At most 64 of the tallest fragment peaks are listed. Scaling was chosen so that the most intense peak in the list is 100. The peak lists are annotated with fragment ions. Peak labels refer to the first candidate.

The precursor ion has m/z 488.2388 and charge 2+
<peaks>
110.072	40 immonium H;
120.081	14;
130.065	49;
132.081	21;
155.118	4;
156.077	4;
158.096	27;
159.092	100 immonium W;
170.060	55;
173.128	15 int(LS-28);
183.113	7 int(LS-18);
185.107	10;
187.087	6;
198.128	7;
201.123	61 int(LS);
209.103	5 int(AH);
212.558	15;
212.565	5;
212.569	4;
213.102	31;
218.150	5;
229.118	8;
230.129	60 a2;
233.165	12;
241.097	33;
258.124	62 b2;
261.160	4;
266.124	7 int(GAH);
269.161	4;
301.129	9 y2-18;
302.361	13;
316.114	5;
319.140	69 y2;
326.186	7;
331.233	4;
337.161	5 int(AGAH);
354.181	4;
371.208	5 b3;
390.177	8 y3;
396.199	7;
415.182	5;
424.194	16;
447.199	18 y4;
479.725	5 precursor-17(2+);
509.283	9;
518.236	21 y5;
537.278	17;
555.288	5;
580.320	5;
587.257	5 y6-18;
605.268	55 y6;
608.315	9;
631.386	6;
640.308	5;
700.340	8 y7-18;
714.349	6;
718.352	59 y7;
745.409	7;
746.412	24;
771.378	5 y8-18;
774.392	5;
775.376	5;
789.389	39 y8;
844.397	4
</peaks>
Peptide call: WALSAGAHY - 0.99
Monoisotopic mass: 974.4610 Da | Intensity explained: 58% | Bonds covered: 7 of 8 | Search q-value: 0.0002 | Precursor neutral mass: 974.463 Da | Order not shown by the fragments: H8-Y9

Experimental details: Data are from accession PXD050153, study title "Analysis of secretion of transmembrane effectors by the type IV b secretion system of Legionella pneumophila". The specimen is from Legionella pneumophila. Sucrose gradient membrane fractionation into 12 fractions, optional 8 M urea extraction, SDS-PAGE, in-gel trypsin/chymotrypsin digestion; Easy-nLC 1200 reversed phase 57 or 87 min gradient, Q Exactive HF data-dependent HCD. Enzyme used for proteolysis: trypsin. The method of fragmentation was HCD.